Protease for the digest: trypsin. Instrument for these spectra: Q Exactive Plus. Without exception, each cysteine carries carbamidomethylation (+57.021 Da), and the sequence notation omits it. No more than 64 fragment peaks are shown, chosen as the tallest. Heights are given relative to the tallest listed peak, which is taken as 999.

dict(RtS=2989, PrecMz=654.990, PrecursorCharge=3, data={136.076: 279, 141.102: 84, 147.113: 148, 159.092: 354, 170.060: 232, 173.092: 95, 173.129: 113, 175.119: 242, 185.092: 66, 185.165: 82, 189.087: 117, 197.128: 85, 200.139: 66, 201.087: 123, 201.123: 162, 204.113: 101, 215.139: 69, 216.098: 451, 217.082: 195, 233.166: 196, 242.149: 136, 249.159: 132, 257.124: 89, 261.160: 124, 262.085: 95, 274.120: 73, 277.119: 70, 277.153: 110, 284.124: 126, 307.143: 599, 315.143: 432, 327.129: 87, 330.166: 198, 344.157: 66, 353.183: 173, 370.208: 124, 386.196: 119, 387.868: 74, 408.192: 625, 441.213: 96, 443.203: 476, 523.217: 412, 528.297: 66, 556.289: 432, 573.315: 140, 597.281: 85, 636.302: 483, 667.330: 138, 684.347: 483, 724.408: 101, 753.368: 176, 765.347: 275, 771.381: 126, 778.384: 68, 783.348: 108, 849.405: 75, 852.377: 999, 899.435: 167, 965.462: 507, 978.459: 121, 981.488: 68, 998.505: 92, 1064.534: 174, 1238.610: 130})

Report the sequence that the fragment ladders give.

Precursor m/z 654.990, charge 3+, neutral mass 1961.948 Da.

y ladder (C-terminus first), start = water + proton (19.018):
y1 147.113: +128.095 = K
y2 307.143: +160.030 = C(+57.02)
y3 408.192: +101.049 = T
y4 523.217: +115.025 = D
y5 636.302: +113.085 = L/I
y6 765.347: +129.045 = E
y7 852.377: +87.030 = S
y8 965.462: +113.085 = L/I
y9 1064.534: +99.072 = V
Gap from the last y ion to MH+: 898.42 = a gap of unknown composition

Series: b; read from: N-terminus; start: a proton (1.007):
b2 315.143: +314.136 = a gap consistent with Q + W
b3 443.203: +128.060 = Q
b4 556.289: +113.086 = L/I
b5 684.347: +128.058 = Q
b6 771.381: +87.034 = S
b7 899.435: +128.054 = Q
b8 998.505: +99.070 = V

That gives [314.136 Da]QLQSQVLSELDTCK; these steps do not settle the rest. Any L could be I.

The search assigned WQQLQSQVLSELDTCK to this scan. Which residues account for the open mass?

314.136 = WQ (calculated 314.138)
Its calculated mass is 1961.952 Da, and the precursor gives 1961.948.

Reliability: confident
What each peak is:
147.113 y1
159.092 imm W
173.129 int. LS-CO
189.087 int. SE-CO
201.123 int. LS
216.098 int. QS
217.082 int. SE
242.149 int. QL
257.124 int. QQ
262.085 int. TC
307.143 y2
315.143 b2
330.166 int. LSE
344.157 int. QSQ
370.208 int. QQL
408.192 y3
443.203 b3
523.217 y4
556.289 b4
636.302 y5
684.347 b5
753.368 b6-H2O
765.347 y6
771.381 b6
852.377 y7
899.435 b7
965.462 y8
981.488 b8-NH3
998.505 b8
1064.534 y9